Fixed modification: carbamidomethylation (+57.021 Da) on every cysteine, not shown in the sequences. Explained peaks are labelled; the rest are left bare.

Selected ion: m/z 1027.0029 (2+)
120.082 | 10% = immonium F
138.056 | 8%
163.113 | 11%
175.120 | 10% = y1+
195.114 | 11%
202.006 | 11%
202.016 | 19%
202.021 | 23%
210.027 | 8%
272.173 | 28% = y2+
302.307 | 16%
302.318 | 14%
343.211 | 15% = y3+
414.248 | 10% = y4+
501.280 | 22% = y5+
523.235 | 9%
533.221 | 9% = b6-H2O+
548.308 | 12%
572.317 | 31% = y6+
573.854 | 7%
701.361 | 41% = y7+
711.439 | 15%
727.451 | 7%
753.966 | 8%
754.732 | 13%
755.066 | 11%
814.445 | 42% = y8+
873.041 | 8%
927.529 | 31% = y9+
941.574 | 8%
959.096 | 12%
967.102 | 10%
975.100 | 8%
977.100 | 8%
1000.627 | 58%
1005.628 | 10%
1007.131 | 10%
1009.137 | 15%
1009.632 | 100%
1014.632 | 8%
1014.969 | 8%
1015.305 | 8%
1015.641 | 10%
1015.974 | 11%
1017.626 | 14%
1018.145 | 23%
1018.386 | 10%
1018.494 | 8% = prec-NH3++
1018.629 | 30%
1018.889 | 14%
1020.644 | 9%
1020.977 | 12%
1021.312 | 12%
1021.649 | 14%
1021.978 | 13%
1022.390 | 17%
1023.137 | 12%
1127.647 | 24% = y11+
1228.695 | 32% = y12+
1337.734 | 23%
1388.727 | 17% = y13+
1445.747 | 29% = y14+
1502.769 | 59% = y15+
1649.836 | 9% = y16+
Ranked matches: {"MTGGGFGGCTVTLLEASAAPR": 0.99}
Modified residues: only the fixed ones
Chemical formula: C86H141N25O29S2
Calculated mass: 2051.9768 Da
Precursor mass error: +7.0 ppm
Stretches of unproven order: M1-G5, V11-T12

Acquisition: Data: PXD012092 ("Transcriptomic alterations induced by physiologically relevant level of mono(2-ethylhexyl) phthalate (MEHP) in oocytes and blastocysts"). Sample from Bos taurus. Recorded for this sample: material: in vitro matured oocytes (pool of 200). Proteins were cut into peptides with trypsin. Acquired on Q Exactive.